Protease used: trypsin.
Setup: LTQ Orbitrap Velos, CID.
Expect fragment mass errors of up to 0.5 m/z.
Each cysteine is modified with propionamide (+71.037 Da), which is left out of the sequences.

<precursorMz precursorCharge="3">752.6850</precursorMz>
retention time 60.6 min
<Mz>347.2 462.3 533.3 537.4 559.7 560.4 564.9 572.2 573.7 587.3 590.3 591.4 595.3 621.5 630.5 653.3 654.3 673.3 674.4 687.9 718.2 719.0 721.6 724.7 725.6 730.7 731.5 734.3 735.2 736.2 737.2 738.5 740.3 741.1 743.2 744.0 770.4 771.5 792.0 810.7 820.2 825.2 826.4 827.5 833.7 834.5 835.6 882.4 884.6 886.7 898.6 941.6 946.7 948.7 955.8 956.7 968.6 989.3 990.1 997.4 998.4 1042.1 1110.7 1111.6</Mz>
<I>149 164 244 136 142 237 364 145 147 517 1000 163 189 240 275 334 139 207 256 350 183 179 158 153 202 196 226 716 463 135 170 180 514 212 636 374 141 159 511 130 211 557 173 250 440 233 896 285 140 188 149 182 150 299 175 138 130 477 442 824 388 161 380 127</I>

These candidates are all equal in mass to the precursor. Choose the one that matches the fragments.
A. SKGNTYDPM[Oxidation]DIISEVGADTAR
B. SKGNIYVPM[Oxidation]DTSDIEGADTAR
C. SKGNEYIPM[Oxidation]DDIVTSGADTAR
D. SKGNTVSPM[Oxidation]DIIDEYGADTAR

Answer: D
Compare the matched b and y ions: 7 for A, 7 for B, 9 for C and 19 for D.

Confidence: 99%
Ion assignments: 347.2 y3, 462.3 y4, 533.3 y5, 564.9 b11-H2O++, 587.3 b6, 590.3 y6, 591.4 y6 isotope, 630.5 b12++, 674.4 b7, 687.9 b13++, 743.2 y13++, 771.5 b8, 792.0 y14++, 833.7 b15++, 835.6 y15++, 882.4 y8, 955.8 b18++, 997.4 y9, 998.4 y9 isotope, 1110.7 y10, 1111.6 y10 isotope